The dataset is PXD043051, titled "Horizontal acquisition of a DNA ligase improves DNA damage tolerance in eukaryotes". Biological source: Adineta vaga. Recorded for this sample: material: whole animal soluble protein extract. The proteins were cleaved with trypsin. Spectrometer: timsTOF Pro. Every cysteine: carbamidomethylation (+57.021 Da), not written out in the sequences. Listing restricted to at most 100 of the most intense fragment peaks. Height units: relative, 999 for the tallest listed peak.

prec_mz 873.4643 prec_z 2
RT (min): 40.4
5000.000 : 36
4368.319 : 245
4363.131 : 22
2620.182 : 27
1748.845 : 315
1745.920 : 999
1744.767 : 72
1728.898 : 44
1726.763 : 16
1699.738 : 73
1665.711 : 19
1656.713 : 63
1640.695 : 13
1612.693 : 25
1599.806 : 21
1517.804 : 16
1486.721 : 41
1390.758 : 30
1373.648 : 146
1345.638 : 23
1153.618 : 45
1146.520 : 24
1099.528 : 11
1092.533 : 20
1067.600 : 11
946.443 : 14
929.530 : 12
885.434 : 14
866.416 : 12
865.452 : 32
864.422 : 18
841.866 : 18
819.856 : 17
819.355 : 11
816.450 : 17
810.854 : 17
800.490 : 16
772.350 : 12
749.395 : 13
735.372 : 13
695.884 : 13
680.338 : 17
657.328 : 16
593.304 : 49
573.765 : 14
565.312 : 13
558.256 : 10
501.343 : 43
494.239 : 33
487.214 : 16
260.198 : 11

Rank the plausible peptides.
1) DLQHVSHEEAVQILK (99%)

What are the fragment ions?
260.198 y2; 494.239 b4; 501.343 y4; 565.312 a5; 573.765 b10²⁺; 593.304 b5; 680.338 b6; 800.490 y7; 929.530 y8; 946.443 b8; 1146.520 b10; 1153.618 y10; 1373.648 b12; 1486.721 b13; 1517.804 y13; 1599.806 b14; 1745.920 precursor

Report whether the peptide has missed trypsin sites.
Zero.

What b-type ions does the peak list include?
b4, b5, b6, b8, b10, b12, b13 and b14.